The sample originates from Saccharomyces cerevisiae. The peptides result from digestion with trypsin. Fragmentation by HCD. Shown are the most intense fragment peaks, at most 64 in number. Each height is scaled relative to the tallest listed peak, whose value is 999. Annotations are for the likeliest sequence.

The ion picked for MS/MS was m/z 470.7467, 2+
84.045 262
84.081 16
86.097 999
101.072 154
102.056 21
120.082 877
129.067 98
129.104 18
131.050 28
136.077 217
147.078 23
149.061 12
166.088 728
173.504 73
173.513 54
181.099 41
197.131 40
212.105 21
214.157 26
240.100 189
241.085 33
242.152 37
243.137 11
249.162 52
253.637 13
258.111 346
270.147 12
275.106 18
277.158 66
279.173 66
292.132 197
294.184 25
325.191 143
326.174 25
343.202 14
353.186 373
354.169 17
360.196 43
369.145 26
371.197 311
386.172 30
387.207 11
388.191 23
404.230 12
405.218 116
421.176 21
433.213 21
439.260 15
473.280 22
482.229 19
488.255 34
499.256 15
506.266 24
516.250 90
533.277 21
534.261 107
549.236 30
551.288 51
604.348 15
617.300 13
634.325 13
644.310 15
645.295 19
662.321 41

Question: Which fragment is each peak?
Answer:
84.05 → immonium E-H2O
86.10 → immonium L/I
101.07 → immonium Q
102.06 → a1
120.08 → immonium F
136.08 → immonium Y
166.09 → y1
214.16 → internal QI-CO
240.10 → b2-H2O
241.09 → b2-NH3
242.15 → internal QI
249.16 → internal IY-CO
258.11 → b2
277.16 → internal IY
279.17 → y2
292.13 → internal YQ
343.20 → a3
353.19 → b3-H2O
354.17 → b3-NH3
371.20 → b3
405.22 → internal QIY
506.27 → a4
516.25 → b4-H2O
533.28 → internal QIYQ
534.26 → b4
634.33 → a5
644.31 → b5-H2O
645.30 → b5-NH3
662.32 → b5

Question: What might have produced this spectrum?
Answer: EQIYQIF
Confidence: 95%
Runners-up: none in contention

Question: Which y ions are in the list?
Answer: y1 and y2.